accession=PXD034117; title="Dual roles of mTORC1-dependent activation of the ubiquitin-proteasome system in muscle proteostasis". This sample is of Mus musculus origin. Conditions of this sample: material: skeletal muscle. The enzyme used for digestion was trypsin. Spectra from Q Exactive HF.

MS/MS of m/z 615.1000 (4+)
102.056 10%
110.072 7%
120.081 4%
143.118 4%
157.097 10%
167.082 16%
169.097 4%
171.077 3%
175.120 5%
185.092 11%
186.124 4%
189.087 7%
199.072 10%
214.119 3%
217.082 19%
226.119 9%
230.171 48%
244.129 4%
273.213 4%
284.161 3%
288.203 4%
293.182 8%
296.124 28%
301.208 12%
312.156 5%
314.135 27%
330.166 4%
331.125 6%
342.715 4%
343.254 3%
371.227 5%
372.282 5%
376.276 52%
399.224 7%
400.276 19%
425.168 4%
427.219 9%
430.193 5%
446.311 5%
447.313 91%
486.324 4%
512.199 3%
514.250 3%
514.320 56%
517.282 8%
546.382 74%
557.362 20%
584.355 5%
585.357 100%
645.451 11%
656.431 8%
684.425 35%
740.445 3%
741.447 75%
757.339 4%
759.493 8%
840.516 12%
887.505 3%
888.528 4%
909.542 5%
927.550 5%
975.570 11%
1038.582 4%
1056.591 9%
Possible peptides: {"[TMT6plex]-AVNAVGVSEPSEISENVVAK[TMT6plex]": 0.99}
Mods: a TMT 6/10/11-plex tag on the N-terminus and a TMT 6/10/11-plex tag on K20; Monoisotopic mass: 2456.3528 Da; Precursor mass error: +7.3 ppm; Share of listed intensity explained: 90%; Backbone bonds with an ion: 15 of 19; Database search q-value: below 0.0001; Protein: Titin (Ttn, A2ASS6); Location: 16151-16170; Order not shown by the fragments: P10-I13, S14-E15
Peak annotations:
102.056 10% = E immonium
110.072 7% = unassigned
120.081 4% = unassigned
143.118 4% = unassigned
157.097 10% = int VG
167.082 16% = int PS-H2O
169.097 4% = unassigned
171.077 3% = unassigned
175.120 5% = unassigned
185.092 11% = int PS
186.124 4% = int VN-CO
189.087 7% = int SE-CO
199.072 10% = int SE-H2O
214.119 3% = int VN
217.082 19% = int SE
226.119 9% = int GVS-H2O
230.171 48% = cleaved tag
244.129 4% = int GVS
273.213 4% = a1
284.161 3% = unassigned
288.203 4% = unassigned
293.182 8% = unassigned
296.124 28% = int SEP-H2O
301.208 12% = b1
312.156 5% = int SEI-H2O
314.135 27% = int SEP
330.166 4% = int SEI
331.125 6% = int SEN
342.715 4% = unassigned
343.254 3% = unassigned
371.227 5% = unassigned
372.282 5% = a2
376.276 52% = y1
399.224 7% = unassigned
400.276 19% = b2
425.168 4% = unassigned
427.219 9% = int PSEI
430.193 5% = int SENV
446.311 5% = unassigned
447.313 91% = y2
486.324 4% = a3
512.199 3% = unassigned
514.250 3% = int PSEIS
514.320 56% = b3
517.282 8% = unassigned
546.382 74% = y3
557.362 20% = a4
584.355 5% = unassigned
585.357 100% = b4
645.451 11% = y4
656.431 8% = a5
684.425 35% = b5
740.445 3% = unassigned
741.447 75% = b6
757.339 4% = unassigned
759.493 8% = y5
840.516 12% = b7
887.505 3% = unassigned
888.528 4% = unassigned
909.542 5% = b8-H2O
927.550 5% = b8
975.570 11% = y7
1038.582 4% = b9-H2O
1056.591 9% = b9